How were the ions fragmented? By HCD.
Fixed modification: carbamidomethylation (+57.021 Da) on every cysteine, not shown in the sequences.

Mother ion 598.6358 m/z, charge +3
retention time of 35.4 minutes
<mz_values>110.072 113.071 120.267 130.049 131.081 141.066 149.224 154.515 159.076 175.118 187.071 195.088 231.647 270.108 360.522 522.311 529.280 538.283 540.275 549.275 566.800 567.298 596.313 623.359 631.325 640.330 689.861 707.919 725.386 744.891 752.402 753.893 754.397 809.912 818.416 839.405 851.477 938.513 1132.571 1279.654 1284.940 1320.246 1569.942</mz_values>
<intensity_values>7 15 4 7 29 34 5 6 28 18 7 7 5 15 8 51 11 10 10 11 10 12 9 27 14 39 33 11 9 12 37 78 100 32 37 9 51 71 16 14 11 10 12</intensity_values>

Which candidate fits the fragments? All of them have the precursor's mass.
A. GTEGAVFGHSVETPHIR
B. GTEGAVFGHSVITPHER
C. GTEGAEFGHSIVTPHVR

The answer is A, GTEGAVFGHSVETPHIR.

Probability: 99%
Fragment ions: 754.397 (y14(2+) iso1); 753.893 (y14(2+)); 938.513 (y8); 851.477 (y7); 522.311 (y4); 640.330 (y11(2+)); 752.402 (y6); 818.416 (y15(2+)); 141.066 (b2-18); 689.861 (y12(2+)); 809.912 (y15-17(2+)); 131.081 (a2); 159.076 (b2); 623.359 (y5); 175.118 (y1); 1132.571 (y10); 270.108 (b3-18); 1279.654 (y11); 631.325 (y11-18(2+)); 567.298 (y10(2+) iso1); 744.891 (y14-18(2+)); 529.280 (y9-18(2+)); 538.283 (y9(2+)); 566.800 (y10(2+)); 725.386 (y13(2+)); 195.088 (internal-GH); 110.072 (H immonium); 187.071 (internal-EG)